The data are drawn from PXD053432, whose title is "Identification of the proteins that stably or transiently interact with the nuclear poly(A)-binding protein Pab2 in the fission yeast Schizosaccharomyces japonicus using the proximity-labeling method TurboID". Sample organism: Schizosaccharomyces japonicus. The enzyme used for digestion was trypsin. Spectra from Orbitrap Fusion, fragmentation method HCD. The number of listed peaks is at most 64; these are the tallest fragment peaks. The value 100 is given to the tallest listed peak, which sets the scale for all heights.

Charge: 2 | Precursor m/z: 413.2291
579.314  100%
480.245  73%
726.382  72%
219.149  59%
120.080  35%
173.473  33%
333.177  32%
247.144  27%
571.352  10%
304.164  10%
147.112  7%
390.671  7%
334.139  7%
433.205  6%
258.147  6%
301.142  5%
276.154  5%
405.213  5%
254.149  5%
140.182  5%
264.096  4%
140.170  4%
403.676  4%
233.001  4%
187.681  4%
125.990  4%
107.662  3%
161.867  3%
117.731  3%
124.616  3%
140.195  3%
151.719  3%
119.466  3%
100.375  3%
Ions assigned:
120.080,imm. F
147.112,y1
219.149,a2
247.144,b2
258.147,y2-H2O
276.154,y2
304.164,int. VFG
333.177,y3
334.139,int. FGE
433.205,int. VFGE
480.245,y4
579.314,y5
726.382,y6
What it could be: {"VFVFGEK": "99%"}
Modified residues: none; Chemical formula: C41H60N8O10; Intensity explained: 79%; Bond coverage: 6 of 6; Measured neutral mass: 824.444 Da; Stretches of unproven order: none